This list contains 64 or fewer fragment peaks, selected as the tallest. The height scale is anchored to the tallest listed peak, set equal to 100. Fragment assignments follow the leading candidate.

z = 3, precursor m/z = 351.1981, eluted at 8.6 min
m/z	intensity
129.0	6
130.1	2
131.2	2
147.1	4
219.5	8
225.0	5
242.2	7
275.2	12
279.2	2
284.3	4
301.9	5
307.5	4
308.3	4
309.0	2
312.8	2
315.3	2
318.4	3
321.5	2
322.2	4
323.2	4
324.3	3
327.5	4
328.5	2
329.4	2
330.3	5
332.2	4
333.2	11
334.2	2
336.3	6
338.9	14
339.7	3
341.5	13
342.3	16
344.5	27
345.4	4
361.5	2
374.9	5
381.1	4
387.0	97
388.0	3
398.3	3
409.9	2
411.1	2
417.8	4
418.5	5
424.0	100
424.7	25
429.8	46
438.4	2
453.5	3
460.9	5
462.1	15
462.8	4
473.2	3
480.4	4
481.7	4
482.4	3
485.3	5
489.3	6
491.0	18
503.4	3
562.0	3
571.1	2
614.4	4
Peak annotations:
147.1: y(1)
275.2: y(2)
438.4: y(3)
341.5: y(5)^2
462.1: y(7)^2
491.0: y(8)^2
485.3: b(5)
614.4: b(6)
Proposed sequence: AGKIDEYKK (prob. 0.99)
Modifications: none
Formula: C47H78N12O15
Backbone bonds with an ion: 7 of 8
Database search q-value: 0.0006
Measured neutral mass: 1050.572 Da

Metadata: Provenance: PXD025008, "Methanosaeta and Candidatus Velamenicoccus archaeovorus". Recorded for this sample: run type: fraction series; organism: Methanosaeta and Candidatus Velamenicoccus archaeovorus (enrichment culture); material: cells; medium: methanogenic medium with limonene as carbon source; fraction: gel slice 10. Digestion: trypsin. Mass spectrometer LTQ Orbitrap Velos, fragmentation CID. Fragment tolerance: 0.5 m/z.